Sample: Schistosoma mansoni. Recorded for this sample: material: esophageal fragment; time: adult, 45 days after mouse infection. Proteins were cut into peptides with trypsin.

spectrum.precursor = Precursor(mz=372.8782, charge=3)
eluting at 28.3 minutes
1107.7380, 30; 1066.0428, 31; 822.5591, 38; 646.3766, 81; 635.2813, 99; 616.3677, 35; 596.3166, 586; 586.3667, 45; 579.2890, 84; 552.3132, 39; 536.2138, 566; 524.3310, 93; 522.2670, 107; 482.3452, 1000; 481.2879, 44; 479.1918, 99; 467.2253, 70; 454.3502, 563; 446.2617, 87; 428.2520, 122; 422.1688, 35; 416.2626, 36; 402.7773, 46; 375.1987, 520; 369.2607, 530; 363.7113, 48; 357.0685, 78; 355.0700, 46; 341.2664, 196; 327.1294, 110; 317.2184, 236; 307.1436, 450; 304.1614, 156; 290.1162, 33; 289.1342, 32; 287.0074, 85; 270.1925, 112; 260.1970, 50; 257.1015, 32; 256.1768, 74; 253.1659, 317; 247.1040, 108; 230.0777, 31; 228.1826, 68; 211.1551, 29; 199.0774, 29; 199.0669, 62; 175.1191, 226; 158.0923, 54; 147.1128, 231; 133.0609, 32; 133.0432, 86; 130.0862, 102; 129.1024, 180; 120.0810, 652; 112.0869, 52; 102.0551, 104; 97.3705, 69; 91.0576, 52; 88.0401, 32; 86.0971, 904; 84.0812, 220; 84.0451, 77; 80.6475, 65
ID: RVILVGGDC[Carbamidomethyl]K (confidence 0.99)
Elemental formula: C47H85N15O14S; Explained intensity: 59%; Backbone bonds with an ion: 8 of 9; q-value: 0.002; Protein match: Venom protein (G4VTQ2); Residues: 21-30; Organism: Schistosoma mansoni; Cleavage: one end was not made by the enzyme; Residues whose order the peaks leave open: R1-V2
Assigned peaks: y1+ (147.1128) | y2+ (307.1436) | y3+ (422.1688) | y4+ (479.1918) | y5+ (536.2138) | y6+ (635.2813) | b2+ (256.1768) | b3+ (369.2607) | b4+ (482.3452) | y1-H2O+ (129.1024) | y1-NH3+ (130.0862) | y2-H2O+ (289.1342) | y2-NH3+ (290.1162) | b2-NH3++ (120.0810) | a2+ (228.1826) | a3+ (341.2664) | a4+ (454.3502) | internal GGD (230.0777) | Imm-K-NH3 (84.0812) | Imm-L/I (86.0971) | Imm-D (88.0401) | Imm-R-NH3 (112.0869) | Imm-C(cam) (133.0432)